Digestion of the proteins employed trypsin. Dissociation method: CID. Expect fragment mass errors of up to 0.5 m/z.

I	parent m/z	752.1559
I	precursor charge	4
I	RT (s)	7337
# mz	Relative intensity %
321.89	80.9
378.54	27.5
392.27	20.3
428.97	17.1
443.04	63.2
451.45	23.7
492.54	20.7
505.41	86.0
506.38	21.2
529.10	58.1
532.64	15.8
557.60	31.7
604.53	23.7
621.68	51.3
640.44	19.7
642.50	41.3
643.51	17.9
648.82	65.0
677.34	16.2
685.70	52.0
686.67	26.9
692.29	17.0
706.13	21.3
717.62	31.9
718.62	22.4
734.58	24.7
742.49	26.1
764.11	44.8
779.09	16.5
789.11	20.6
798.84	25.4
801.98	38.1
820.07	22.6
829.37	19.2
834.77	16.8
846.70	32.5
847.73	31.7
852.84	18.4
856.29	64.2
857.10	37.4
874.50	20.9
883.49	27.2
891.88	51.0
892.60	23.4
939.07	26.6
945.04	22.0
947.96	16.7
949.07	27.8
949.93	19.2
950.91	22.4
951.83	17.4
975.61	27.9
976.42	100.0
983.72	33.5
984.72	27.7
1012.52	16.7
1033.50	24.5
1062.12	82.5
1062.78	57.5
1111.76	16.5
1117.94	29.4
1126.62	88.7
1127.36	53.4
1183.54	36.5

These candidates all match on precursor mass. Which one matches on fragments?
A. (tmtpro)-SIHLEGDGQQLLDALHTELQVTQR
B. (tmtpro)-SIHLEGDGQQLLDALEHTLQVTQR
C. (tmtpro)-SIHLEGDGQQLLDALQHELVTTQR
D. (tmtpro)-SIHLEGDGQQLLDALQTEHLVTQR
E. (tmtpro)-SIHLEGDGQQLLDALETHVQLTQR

Answer: C
b and y ions matched to peaks: 21 for A, 22 for B, 28 for C, 26 for D and 23 for E.

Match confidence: 99%
Peak labels: 505.41 -> y4 | 604.53 -> y5 | 717.62 -> y6 | 846.70 -> y7 | 983.72 -> y8 | 492.54 -> y8^2+ | 1111.76 -> y9 | 706.13 -> y12^2+ | 975.61 -> y17^2+ | 1033.50 -> y18^2+ | 392.27 -> b1 | 642.50 -> b3 | 321.89 -> b3^2+ | 378.54 -> b4^2+ | 443.04 -> b5^2+ | 529.10 -> b7^2+ | 557.60 -> b8^2+ | 621.68 -> b9^2+ | 685.70 -> b10^2+ | 798.84 -> b12^2+ | 856.29 -> b13^2+ | 891.88 -> b14^2+ | 1012.52 -> b16^2+ | 764.11 -> b18^3+ | 834.77 -> y22^3+ or b20^3+ | 506.38 -> y4 13C | 643.51 -> b3 13C